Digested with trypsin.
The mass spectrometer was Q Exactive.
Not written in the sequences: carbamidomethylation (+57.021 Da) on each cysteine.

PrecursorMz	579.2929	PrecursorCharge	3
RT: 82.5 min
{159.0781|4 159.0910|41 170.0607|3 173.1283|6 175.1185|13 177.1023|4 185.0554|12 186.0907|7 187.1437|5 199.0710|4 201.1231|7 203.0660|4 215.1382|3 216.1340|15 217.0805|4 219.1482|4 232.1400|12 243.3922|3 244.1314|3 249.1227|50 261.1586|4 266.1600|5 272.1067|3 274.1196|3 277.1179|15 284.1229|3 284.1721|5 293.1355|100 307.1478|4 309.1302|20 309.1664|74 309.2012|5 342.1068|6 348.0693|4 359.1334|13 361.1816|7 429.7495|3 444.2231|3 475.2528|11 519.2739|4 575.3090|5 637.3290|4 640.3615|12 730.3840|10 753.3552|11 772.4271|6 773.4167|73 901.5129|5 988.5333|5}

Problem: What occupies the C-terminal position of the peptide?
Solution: It is arginine (R).

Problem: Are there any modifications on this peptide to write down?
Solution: Yes; deamidation on Q13.

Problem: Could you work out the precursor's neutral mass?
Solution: (m/z − 1.00728) × 3 = 1734.857 Da.

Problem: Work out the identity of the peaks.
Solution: 175.1185 [y1] | 232.1400 [y2] | 361.1816 [y3] | 575.3090 [y5] | 773.4167 [y7] | 901.5129 [y8] | 988.5333 [y9] | 637.3290 [y12++] | 730.3840 [y13++] | 277.1179 [b2] | 249.1227 [a2] | 359.1334 [internal WGD] | 159.0910 [imm(W)]

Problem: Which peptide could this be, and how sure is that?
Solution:
1. FEWGDLSKPTTLQ[+0.9840]GR, probability 99%

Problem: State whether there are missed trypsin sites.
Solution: None.

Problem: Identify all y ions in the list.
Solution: y1, y2, y3, y5, y7, y8, y9, y12 and y13.

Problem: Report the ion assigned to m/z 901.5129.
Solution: That peak, m/z 901.5129, is y8: the last 8 residues (KPTTLQGR), charge 1+.